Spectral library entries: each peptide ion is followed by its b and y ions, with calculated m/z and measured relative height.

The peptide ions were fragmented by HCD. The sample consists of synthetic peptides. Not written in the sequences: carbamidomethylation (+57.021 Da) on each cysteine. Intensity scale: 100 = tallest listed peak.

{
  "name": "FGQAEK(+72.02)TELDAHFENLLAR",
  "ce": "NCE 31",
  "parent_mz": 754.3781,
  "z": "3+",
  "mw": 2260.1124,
  "masses": [175.12,205.10,246.16,333.16,358.21,359.24,404.19,472.32,500.27,533.24,535.79,538.77,593.30,649.85,714.37,715.41,733.35,764.89,773.86,834.40,838.38,862.48,864.95,895.41,929.47,964.99,999.54,1008.49,1057.53,1070.57,1185.60,1298.69,1427.73,1528.78,1728.89],
  "heights": [74,64,26,77,30,17,25,13,52,25,56,1,34,16,31,49,5,64,2,1,3,100,51,3,57,44,52,1,12,25,43,28,17,9,1],
  "annotation": ["y(1)","b(2)","y(2)","b(3)","y(6)^2+","y(3)","b(4)","y(4)","y(8)^2+","b(5)","y(9)^2+","b(9)^2+","y(10)^2+","y(11)^2+","y(12)^2+","y(6)","b(6)","y(13)^2+","b(13)^2+","b(7)","b(14)^2+","y(7)","y(14)^2+","b(15)^2+","y(15)^2+","y(16)^2+","y(8)","b(17)^2+","y(18)^2+","y(9)","y(10)","y(11)","y(12)","y(13)","y(14)"]
}

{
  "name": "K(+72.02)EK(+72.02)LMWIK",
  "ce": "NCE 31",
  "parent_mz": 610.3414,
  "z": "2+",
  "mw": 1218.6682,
  "masses": [147.11,260.20,322.19,330.17,387.71,445.76,446.28,530.28,537.29,577.32,643.37,690.40,774.41,890.52,960.49,1019.56,1073.57],
  "heights": [100,36,1,47,1,1,26,48,3,27,22,17,22,31,11,16,7],
  "annotation": ["y(1)","y(2)","b(4)^2+","b(2)","b(5)^2+","y(6)^2+","y(3)","b(3)","b(7)^2+","y(4)","b(4)","y(5)","b(5)","y(6)","b(6)","y(7)","b(7)"]
}

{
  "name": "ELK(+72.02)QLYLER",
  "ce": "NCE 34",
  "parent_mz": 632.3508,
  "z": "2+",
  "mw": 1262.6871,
  "masses": [175.12,243.13,304.16,417.25,443.25,511.29,571.31,580.31,693.39,821.45,1021.57],
  "heights": [44,8,17,29,14,9,3,66,73,100,45],
  "annotation": ["y(1)","b(2)","y(2)","y(3)","b(3)","y(7)^2+","b(4)","y(4)","y(5)","y(6)","y(7)"]
}

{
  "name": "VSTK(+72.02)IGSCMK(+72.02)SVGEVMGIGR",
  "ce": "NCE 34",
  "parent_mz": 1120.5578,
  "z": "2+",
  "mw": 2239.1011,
  "masses": [175.12,187.11,232.14,288.16,345.22,402.25,488.27,533.29,601.36,632.35,761.40,818.42,917.49,1004.52,1204.64,1335.68,1639.76],
  "heights": [53,19,59,8,14,54,31,59,10,46,16,96,40,100,57,42,40],
  "annotation": ["y(1)","b(2)","y(2)","b(3)","y(3)","y(4)","b(4)","y(5)","b(5)","y(6)","y(7)","y(8)","y(9)","y(10)","y(11)","y(12)","y(15)"]
}

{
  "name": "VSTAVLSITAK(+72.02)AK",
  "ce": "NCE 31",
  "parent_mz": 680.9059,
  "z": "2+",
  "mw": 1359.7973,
  "masses": [147.11,187.11,218.15,288.16,352.22,359.19,418.27,452.28,458.26,489.30,501.81,571.34,572.33,587.86,590.35,658.38,703.43,790.47,903.55,943.55,1002.62,1073.66,1174.70,1261.74],
  "heights": [10,11,13,10,1,49,20,2,13,22,1,3,2,1,37,1,23,81,100,1,38,12,8,4],
  "annotation": ["y(1)","b(2)","y(2)","b(3)","y(6)^2+","b(4)","y(3)","y(8)^2+","b(5)","y(4)","y(9)^2+","b(6)","b(11)^2+","y(11)^2+","y(5)","b(7)","y(6)","y(7)","y(8)","b(10)","y(9)","y(10)","y(11)","y(12)"]
}

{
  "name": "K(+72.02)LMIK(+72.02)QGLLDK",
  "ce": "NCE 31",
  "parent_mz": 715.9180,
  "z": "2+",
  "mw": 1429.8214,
  "masses": [147.11,262.14,314.21,375.22,437.26,443.76,445.25,488.31,528.81,545.33,558.33,673.39,758.45,873.50,943.53,986.59,1117.63,1230.71,1284.72],
  "heights": [80,60,97,45,7,6,81,6,1,49,17,40,2,72,10,45,100,15,3],
  "annotation": ["y(1)","y(2)","b(2)","y(3)","y(7)^2+","b(6)^2+","b(3)","y(4)","b(8)^2+","y(5)","b(4)","y(6)","b(5)","y(7)","b(7)","y(8)","y(9)","y(10)","b(10)"]
}